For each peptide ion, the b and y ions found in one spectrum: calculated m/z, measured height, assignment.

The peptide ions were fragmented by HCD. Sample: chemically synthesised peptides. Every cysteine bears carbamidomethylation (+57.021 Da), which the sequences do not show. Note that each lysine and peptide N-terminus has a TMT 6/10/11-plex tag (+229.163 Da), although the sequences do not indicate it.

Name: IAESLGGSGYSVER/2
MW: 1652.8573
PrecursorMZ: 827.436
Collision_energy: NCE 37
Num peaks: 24
175.119 100 y1
304.162 8 y2
343.254 75 b1
403.230 6 y3
414.291 39 b2
490.262 7 y4
543.334 48 b3
630.366 43 b4
710.347 11 y6
743.450 24 b5
797.379 3 y7
800.472 18 b6
854.400 13 y8
857.493 18 b7
911.422 35 y9
944.525 15 b8
1001.547 34 b9
1024.506 22 y10
1111.538 52 y11
1164.610 11 b10
1240.580 27 y12
1251.642 15 b11
1311.618 85 y13
1350.710 3 b12

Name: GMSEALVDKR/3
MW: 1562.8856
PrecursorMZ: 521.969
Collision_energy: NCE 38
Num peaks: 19
175.119 11 y1
266.692 100 y2^2
287.192 2 b1
324.206 3 y3^2
373.740 1 y4^2
418.232 3 b2
430.282 1 y5^2
465.800 11 y6^2
505.264 3 b3
532.377 6 y2
573.838 2 y8^2
634.307 14 b4
639.358 1 y9^2
647.404 2 y3
695.394 7 b9^2
746.472 1 y4
818.428 7 b6
917.496 2 b7
1032.523 14 b8

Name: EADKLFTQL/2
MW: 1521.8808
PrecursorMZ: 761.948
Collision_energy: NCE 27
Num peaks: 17
260.160 4 y2
359.213 12 b1
361.208 6 y3
430.250 4 b2
451.771 7 b4^2
508.313 17 b5^2
545.277 46 b3
581.847 44 b6^2
632.371 41 b7^2
696.400 100 b8^2
902.535 2 b4
978.619 31 y6
1015.619 4 b5
1093.646 3 y7
1162.687 7 b6
1164.683 8 y8
1263.735 4 b7

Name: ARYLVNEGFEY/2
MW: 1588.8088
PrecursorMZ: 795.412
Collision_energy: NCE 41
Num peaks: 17
182.081 47 y1
301.207 14 b1
416.766 17 b5^2
457.308 25 b2
473.787 55 b6^2
538.309 71 b7^2
566.819 100 b8^2
620.372 13 b3
640.353 10 b9^2
704.875 5 b10^2
733.456 22 b4
832.524 19 b5
946.567 38 b6
1075.610 40 b7
1132.631 51 b8
1279.700 4 b9
1289.616 1 y10

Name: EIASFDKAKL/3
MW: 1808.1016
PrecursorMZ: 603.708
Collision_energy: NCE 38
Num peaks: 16
359.213 39 b1
459.331 100 y4^2
472.297 20 b2
489.360 25 y2
516.845 7 y5^2
543.334 17 b3
590.379 7 y6^2
630.366 7 b4
633.895 13 y7^2
660.882 14 b8^2
669.413 18 y8^2
725.955 18 y9^2
892.461 42 b6
1032.682 3 y5
1179.750 3 y6
1337.819 3 y8